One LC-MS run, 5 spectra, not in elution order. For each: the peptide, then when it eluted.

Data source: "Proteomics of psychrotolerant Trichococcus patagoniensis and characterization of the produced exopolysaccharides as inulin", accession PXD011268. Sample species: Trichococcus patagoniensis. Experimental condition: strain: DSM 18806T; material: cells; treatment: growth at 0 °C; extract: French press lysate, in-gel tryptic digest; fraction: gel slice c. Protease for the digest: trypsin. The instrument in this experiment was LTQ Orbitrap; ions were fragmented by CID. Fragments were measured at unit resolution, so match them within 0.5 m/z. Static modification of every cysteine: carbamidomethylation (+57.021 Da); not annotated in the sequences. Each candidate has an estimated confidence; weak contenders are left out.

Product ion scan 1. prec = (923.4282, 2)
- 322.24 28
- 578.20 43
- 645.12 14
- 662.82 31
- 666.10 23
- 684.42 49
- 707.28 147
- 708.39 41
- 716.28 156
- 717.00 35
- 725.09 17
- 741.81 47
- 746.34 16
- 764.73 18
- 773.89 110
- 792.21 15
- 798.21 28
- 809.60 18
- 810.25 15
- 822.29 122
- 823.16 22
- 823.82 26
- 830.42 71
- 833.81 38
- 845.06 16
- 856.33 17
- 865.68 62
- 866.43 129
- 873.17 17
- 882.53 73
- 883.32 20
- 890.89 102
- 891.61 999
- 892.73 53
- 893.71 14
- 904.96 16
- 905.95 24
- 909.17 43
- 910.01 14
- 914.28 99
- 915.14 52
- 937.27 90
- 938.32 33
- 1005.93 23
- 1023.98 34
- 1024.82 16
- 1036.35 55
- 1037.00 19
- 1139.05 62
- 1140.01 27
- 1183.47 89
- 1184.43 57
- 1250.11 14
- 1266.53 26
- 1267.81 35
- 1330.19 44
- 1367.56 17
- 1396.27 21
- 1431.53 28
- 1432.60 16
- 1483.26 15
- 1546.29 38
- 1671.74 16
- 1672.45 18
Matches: {"DAIDTM[Oxidation]FVDDEGAKFR": "99%"}
Assignments: 322.24: y2, 578.20: y5, 707.28: y6, 822.29: y7, 937.27: y8, 1036.35: y9, 1183.47: y10, 1431.53: y12, 716.28: y12++, 773.89: y13++, 830.42: y14++, 865.68: y15++, 909.17: b8, 645.12: b6-H2O, 792.21: b7-H2O, 914.28: prec-H2O++, 708.39: y6 isotope, 823.16: y7 isotope, 910.01: b8 isotope, 938.32: y8 isotope, 1184.43: y10 isotope, 1432.60: y12 isotope
RT (min): 32.0

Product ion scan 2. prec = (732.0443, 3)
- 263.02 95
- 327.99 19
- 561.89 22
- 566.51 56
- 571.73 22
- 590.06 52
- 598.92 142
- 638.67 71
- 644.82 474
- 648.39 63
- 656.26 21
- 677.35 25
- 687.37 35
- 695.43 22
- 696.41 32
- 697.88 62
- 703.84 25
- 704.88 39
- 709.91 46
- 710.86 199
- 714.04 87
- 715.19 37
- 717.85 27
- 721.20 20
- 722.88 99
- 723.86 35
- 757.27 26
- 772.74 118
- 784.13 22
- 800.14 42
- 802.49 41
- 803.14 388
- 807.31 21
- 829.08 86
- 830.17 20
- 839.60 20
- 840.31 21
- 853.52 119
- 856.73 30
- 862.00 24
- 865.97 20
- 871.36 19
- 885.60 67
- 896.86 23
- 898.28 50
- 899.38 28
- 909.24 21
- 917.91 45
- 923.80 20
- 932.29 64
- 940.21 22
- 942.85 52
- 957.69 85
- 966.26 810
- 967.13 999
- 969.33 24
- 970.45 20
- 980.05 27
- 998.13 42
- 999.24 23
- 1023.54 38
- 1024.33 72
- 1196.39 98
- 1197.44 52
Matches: {"M[Oxidation]DPETPLVVPEVNPEDLRK": "99%"}
Assignments: 757.27: y6, 871.36: y7, 1196.39: y10, 598.92: y10++, 648.39: y11++, 697.88: y12++, 803.14: y14++, 853.52: y15++, 917.91: y16++, 966.26: y17++, 644.82: y17+++, 263.02: b2, 590.06: b5, 800.14: b7, 957.69: y17-H2O++, 1197.44: y10 isotope
RT (min): 34.0

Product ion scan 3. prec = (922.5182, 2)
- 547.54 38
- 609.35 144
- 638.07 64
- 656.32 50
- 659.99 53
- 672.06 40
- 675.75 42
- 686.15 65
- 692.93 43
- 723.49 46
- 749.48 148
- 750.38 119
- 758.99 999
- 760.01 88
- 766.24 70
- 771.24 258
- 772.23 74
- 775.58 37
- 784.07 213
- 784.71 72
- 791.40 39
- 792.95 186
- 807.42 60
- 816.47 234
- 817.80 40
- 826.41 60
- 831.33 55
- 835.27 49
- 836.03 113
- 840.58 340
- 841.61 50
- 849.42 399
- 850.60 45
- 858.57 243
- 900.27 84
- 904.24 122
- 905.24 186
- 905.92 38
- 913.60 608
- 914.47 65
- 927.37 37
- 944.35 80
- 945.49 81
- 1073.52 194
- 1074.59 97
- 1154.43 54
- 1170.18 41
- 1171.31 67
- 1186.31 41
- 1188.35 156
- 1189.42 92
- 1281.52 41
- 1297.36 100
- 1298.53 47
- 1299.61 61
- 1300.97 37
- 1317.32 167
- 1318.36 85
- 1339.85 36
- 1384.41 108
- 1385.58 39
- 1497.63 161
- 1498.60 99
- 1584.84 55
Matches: {"VLDAKEDEQRLSLSIK": "99%"}
Assignments: 944.35: y8, 1073.52: y9, 1188.35: y10, 1317.32: y11, 758.99: y13++, 656.32: b6, 771.24: b7, 900.27: b8, 1297.36: b11, 1384.41: b12, 1497.63: b13, 792.95: b14++, 849.42: b15++, 927.37: y8-NH3, 1299.61: y11-H2O, 638.07: b6-H2O, 816.47: y7 or y14++, 913.60: prec-H2O++, 772.23: b7 isotope, 1074.59: y9 isotope, 1189.42: y10 isotope, 1298.53: b11 isotope, 1318.36: y11 isotope, 1385.58: b12 isotope, 1498.60: b13 isotope
RT (min): 27.0

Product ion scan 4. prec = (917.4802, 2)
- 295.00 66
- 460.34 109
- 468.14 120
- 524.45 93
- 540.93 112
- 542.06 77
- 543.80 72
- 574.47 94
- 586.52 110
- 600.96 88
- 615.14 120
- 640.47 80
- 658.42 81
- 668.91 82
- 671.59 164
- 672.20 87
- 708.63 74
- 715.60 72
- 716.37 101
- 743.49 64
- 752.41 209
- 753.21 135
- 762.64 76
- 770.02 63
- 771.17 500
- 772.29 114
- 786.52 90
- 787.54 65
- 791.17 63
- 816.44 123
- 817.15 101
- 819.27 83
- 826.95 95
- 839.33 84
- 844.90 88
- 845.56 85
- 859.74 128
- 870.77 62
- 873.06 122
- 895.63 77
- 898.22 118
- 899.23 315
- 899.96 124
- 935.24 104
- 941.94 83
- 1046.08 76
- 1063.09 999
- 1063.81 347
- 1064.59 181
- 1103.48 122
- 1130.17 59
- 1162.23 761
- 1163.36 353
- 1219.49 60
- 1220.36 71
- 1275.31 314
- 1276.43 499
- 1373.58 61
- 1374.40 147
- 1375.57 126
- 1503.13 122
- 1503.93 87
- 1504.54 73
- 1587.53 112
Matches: {"DSKEVIVFPGFFGYTK": "99%"}
Assignments: 468.14: y4, 615.14: y5, 819.27: y7, 1063.09: y9, 1162.23: y10, 1275.31: y11, 1374.40: y12, 752.41: y13++, 816.44: y14++, 859.74: y15++, 672.20: b6, 771.17: b7, 1219.49: b11, 898.22: y8-H2O, 899.23: y8-NH3, 1046.08: y9-NH3, 540.93: b5-H2O, 772.29: b7 isotope, 1163.36: y10 isotope, 1375.57: y12 isotope
RT (min): 48.4

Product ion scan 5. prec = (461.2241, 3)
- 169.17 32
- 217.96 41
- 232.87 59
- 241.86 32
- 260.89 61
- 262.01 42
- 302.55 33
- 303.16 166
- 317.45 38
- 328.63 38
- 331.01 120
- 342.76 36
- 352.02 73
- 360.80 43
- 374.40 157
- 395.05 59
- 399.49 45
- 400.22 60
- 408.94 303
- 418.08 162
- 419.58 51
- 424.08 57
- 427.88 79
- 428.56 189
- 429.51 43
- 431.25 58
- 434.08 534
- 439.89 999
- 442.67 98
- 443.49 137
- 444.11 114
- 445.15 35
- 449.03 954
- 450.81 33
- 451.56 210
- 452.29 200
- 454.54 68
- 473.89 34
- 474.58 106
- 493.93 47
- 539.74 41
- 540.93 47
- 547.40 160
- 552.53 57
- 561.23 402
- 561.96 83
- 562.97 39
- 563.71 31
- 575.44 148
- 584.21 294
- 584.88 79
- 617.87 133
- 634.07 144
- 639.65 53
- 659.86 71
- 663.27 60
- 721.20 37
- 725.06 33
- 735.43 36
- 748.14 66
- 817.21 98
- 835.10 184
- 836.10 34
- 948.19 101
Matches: {"M[Oxidation]IDRESSLMQR": "99%"}
Assignments: 303.16: y2, 434.08: y3, 634.07: y5, 721.20: y6, 561.23: y9++, 617.87: y10++, 260.89: b2, 331.01: b5++, 748.14: b6, 835.10: b7, 418.08: b7++, 948.19: b8, 474.58: b8++, 817.21: b7-H2O, 408.94: b7-H2O++, 232.87: a2, 374.40: b6++ or y9+++, 836.10: b7 isotope
RT (min): 16.7